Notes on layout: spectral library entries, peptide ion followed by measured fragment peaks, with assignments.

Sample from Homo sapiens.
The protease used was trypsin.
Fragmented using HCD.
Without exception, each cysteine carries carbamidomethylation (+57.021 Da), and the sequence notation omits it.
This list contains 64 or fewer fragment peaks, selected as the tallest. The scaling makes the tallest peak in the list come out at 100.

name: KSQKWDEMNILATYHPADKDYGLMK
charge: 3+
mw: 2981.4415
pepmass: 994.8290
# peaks
110.066; 3 / 110.073; 23 <immonium H> / 113.129; 3 / 124.324; 4 / 129.104; 23 <y1-H2O> / 129.755; 4 / 130.088; 4 <y1-NH3> / 136.077; 8 <immonium Y> /
160.260; 4 / 239.150; 7 / 256.120; 6 / 273.136; 5 / 278.155; 28 <y2> / 444.568; 6 / 448.264; 6 <y4> / 472.290; 12 <b4> /
543.234; 10 / 565.754; 7 <b9-NH3++> / 574.264; 9 <b9++> / 611.328; 48 <y5> / 630.805; 9 <b10++> / 637.820; 29 <y11++> / 687.359; 10 <b11++> / 722.871; 8 <b12++> /
723.372; 8 <b12++ 13C> / 773.398; 27 <b6> / 854.454; 14 <y7> / 909.962; 12 <y16-NH3++> / 923.464; 38 <b15++> / 923.954; 25 / 946.130; 11 / 949.882; 7 /
952.133; 27 <y24+++> / 988.821; 37 <p-H2O+++> / 1041.532; 10 / 1065.026; 10 <b18++> / 1065.520; 24 <b18++ 13C> / 1106.046; 12 / 1137.572; 100 <y10> / 1163.059; 27 <y20++> /
1186.579; 8 <b20++> / 1256.090; 47 <y21++> / 1260.610; 11 <b10> / 1274.634; 27 <y11> / 1320.146; 10 <y22++> / 1835.799; 10
$$$$
Posterior probability: 99%

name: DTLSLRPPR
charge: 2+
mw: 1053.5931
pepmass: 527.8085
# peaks
112.087; 3 <immonium R-NH3> / 129.103; 1 / 144.066; 4 / 157.109; 1 <y1-H2O> / 173.130; 2 <int(LS-CO)> / 175.120; 10 <y1> / 187.145; 6 <int(TL-CO)> / 189.088; 11 <a2> /
199.072; 4 <b2-H2O> / 201.124; 3 <int(LS)> / 215.140; 2 <int(TL)> / 217.083; 13 <b2> / 263.168; 1 <y4++> / 272.173; 3 <y2> / 284.013; 1 / 284.162; 1 /
309.194; 2 / 312.156; 10 <b3-H2O> / 319.710; 6 <y5++> / 330.168; 3 <b3> / 351.215; 4 <y3-H2O> / 352.199; 6 <y3-NH3> / 354.712; 1 <y6-NH3++> / 363.226; 1 <y6++> /
369.226; 30 <y3> / 369.271; 1 / 399.189; 5 <b4-H2O> / 411.255; 3 <y7-NH3++> / 417.199; 4 <b4> / 419.768; 7 <y7++> / 448.280; 3 / 461.286; 4 <y8-H2O++> /
466.278; 1 / 470.292; 100 <y8++> / 496.999; 1 / 497.297; 4 / 505.294; 1 / 505.792; 7 / 508.300; 11 <y4-NH3> / 518.801; 18 <p-H2O++> /
525.324; 1 <y4> / 553.345; 3 / 571.360; 1 / 621.385; 10 <y5-NH3> / 638.414; 1 <y5> / 658.388; 2 <a6> / 665.411; 6 / 683.422; 1 /
686.385; 16 <b6> / 708.418; 40 <y6-NH3> / 725.440; 5 <y6> / 804.425; 1 / 821.501; 11 <y7-NH3> / 838.525; 1 <y7> / 898.505; 6
$$$$
Posterior probability: 99%